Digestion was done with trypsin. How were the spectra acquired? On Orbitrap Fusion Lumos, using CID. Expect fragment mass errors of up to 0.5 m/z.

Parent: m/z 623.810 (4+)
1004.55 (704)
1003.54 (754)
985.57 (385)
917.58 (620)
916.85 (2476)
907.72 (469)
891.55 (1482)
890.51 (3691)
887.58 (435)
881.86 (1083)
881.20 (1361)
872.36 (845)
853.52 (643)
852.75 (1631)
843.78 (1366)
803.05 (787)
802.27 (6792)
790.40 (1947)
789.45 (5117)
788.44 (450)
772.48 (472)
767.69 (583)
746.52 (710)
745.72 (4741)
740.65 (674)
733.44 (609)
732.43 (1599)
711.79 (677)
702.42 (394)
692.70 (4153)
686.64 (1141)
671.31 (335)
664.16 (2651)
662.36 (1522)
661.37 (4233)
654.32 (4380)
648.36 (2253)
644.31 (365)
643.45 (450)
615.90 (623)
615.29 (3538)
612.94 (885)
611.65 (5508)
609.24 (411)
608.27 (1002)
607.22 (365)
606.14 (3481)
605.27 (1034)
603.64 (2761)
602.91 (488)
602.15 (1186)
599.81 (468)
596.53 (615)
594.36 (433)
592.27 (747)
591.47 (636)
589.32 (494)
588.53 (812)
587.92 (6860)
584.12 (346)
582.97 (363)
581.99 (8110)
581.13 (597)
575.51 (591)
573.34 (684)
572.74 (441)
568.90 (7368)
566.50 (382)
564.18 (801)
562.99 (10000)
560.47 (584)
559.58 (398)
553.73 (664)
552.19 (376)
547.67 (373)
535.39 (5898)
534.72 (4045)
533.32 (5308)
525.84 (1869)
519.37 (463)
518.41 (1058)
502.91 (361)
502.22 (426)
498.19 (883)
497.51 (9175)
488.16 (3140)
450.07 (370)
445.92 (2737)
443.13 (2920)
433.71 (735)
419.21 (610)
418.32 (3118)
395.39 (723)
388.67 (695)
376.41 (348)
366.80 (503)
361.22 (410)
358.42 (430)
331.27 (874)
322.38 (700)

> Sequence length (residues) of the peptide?
20 amino acid residues.

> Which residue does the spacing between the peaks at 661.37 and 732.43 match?
Observed difference: 71.06. Matching residue: alanine (A). Residue mass: 71.04.

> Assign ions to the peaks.
361.22 [y3] | 418.32 [y4] | 533.32 [y5] | 661.37 [y6] | 331.27 [y6^2] | 732.43 [y7] | 789.45 [y8] | 890.51 [y9] | 445.92 [y9^2] | 1003.54 [y10] | 702.42 [b4] | 518.41 [b7^2] | 664.16 [b9^2] | 745.72 [b10^2] | 497.51 [b10^3] | 802.27 [b11^2] | 852.75 [b12^2] | 568.90 [b12^3] | 881.20 [b13^2] | 587.92 [b13^3] | 916.85 [b14^2] | 611.65 [b14^3] | 654.32 [b15^3] | 692.70 [b16^3] | 419.21 [y4+i] | 662.36 [y6+i] | 733.44 [y7+i] | 790.40 [y8+i] | 891.55 [y9+i]

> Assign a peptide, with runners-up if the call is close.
{"(tmt)-M(ox)TSHPVHQYYLTGAQDGSVR": "near certain, 99%"}

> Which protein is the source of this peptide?
DmX-like protein 2 (DMXL2, Q8TDJ6), residues 2769 to 2788.